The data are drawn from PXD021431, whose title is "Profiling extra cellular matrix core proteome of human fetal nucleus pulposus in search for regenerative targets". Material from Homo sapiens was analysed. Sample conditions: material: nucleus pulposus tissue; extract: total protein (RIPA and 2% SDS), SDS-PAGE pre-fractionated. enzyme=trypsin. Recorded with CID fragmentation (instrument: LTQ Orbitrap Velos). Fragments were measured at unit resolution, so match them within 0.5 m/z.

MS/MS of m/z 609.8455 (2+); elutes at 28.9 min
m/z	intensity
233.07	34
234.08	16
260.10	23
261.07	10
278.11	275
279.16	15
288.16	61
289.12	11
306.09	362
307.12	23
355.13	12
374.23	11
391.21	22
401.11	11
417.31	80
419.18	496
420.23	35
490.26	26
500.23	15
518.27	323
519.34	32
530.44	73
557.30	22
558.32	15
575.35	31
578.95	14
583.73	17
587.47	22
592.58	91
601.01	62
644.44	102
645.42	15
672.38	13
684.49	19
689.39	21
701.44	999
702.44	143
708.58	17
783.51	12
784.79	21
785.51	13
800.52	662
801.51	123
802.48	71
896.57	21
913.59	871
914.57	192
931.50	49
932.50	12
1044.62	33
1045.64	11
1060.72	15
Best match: (+57.02)-TFLVGNLEIR, favoured, 80% / other, outside chance, 20%
What each peak is:
278.11	a(2)
306.09	b(2)
391.21	a(3)
417.31	y(3)
419.18	b(3)
420.23	b(3) M+1
490.26	a(4)
518.27	b(4)
519.34	b(4) M+1
530.44	y(4)
557.30	b(5)-H2O
575.35	b(5)
601.01	parent-H2O 2+
644.44	y(5)
645.42	y(5) M+1
689.39	b(6)
701.44	y(6)
702.44	y(6) M+1
800.52	y(7)
801.51	y(7) M+1
802.48	b(7)
896.57	y(8)-NH3
913.59	y(8)
914.57	y(8) M+1
931.50	b(8)
932.50	b(8) M+1
1044.62	b(9)
1045.64	b(9) M+1